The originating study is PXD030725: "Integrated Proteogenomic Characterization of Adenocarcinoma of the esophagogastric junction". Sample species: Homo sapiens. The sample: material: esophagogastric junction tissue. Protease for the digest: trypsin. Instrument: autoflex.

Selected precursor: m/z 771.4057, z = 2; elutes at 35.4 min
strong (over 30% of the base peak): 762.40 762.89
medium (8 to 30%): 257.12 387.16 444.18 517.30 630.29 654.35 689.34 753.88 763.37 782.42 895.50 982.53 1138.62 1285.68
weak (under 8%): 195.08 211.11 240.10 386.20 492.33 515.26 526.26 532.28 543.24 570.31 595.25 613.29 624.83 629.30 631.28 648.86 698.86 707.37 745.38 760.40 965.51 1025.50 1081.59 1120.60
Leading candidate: QQFGVSLQHLQEK
Chance of being right: 0.99
Competing matches: -
Chemical formula: C68H108N20O21; Calculated monoisotopic mass: 1540.7998 Da; Error: -1.9 ppm; Explained intensity: 80%; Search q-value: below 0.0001; Protein: Rho GTPase-activating protein 1 (ARHGAP1, Q07960); Organism: Homo sapiens; Residues the ladder does not order: F3-G4, Q11-K13
Annotated peaks: 257.12 [b2], 386.20 [y3-18], 387.16 [b3-17], 444.18 [b4-17], 517.30 [y4], 624.83 [b11-18^2+], 629.30 [b6-18], 630.29 [b6-17], 654.35 [y5], 689.34 [b12-18^2+], 698.86 [y12-17^2+], 707.37 [y12^2+], 760.40 [b7], 762.40 [prec-18^2+], 762.89 [prec-17^2+], 782.42 [y6], 895.50 [y7], 965.51 [y8-17], 982.53 [y8], 1025.50 [b9], 1081.59 [y9], 1120.60 [b10-18], 1138.62 [b10], 1285.68 [y11]